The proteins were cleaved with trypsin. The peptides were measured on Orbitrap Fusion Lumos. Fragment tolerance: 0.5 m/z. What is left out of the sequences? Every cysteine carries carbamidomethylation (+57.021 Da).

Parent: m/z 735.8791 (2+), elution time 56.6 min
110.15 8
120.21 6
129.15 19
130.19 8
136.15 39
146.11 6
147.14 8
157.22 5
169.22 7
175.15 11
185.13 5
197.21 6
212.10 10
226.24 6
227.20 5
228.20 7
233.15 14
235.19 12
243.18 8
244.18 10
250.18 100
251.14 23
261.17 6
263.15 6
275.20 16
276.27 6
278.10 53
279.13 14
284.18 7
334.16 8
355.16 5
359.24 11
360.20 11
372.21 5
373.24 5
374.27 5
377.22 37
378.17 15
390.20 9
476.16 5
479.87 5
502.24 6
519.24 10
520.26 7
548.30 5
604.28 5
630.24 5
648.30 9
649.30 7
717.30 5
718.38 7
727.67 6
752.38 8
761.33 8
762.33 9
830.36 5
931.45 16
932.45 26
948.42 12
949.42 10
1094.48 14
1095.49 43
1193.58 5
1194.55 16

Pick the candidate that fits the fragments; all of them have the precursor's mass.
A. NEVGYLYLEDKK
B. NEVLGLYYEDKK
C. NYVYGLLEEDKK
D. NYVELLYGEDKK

C = NYVYGLLEEDKK.

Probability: 99%
Fragment annotation:
mz,ion
129.15,y1-H2O
136.15,imm. Y
147.14,y1
250.18,a2
261.17,b2-NH3
275.20,y2
278.10,b2
359.24,b3-H2O
360.20,b3-NH3
373.24,y3-NH3
377.22,b3
390.20,y3
502.24,y4-NH3
519.24,y4
630.24,y5-H2O
648.30,y5
761.33,y6
931.45,y8
1094.48,y9
1193.58,y10